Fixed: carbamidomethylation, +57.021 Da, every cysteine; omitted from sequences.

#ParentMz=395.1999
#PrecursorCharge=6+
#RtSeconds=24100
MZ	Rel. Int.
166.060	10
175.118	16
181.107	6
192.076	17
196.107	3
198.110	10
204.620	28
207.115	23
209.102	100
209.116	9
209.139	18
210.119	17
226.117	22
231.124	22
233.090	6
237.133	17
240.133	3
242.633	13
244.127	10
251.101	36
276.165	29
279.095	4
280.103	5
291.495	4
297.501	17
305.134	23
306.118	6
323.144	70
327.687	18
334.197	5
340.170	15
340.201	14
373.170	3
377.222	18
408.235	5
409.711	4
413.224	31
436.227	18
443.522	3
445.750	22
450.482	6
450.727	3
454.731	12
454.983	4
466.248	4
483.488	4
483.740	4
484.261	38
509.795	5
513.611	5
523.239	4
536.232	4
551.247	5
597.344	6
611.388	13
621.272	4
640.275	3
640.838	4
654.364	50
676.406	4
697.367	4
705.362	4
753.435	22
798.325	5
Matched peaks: 175.12 = y(1), 181.11 = a(2), 198.11 = y(3)-H2O^2, 207.12 = y(3)^2, 209.10 = b(2), 209.14 = internal HV-CO, 237.13 = internal HV, 242.63 = y(4)^2, 244.13 = internal DK, 251.10 = internal DY-CO, 276.17 = y(2), 279.10 = internal DY, 297.50 = y(8)^3, 305.13 = b(3)-H2O, 306.12 = b(3)-NH3, 323.14 = b(3), 327.69 = y(6)^2, 340.20 = y(9)^3, 373.17 = internal DKE, 377.22 = y(7)^2, 408.24 = a(4), 413.22 = y(3), 436.23 = b(4), 445.75 = y(8)^2, 466.25 = y(4)-H2O, 484.26 = y(4), 509.80 = y(9)^2, 536.23 = internal YDKE, 551.25 = b(5), 597.34 = y(5), 640.84 = y(11)^2, 654.36 = y(6), 705.36 = y(12)^2, 753.44 = y(7)
Possible identities:
1) AHNIDYDKEFDKHVGIAHTR (0.99)
Calculated monoisotopic mass: 2365.1563 Da
Error: -0.3 ppm
Bonds covered: 15 of 19
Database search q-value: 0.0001
Source protein: glutamine--fructose-6-phosphate transaminase (isomerizing) (TRIADDRAFT_49689, B3RLP7)
Location: 66-85
Precursor neutral mass: 2365.156 Da

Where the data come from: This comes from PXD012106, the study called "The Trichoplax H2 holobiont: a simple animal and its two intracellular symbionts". The sample was taken from Trichoplax sp. H2. Experimental condition: material: whole animals. The digest was prepared with trypsin. MS/MS on Q Exactive, fragmentation by HCD.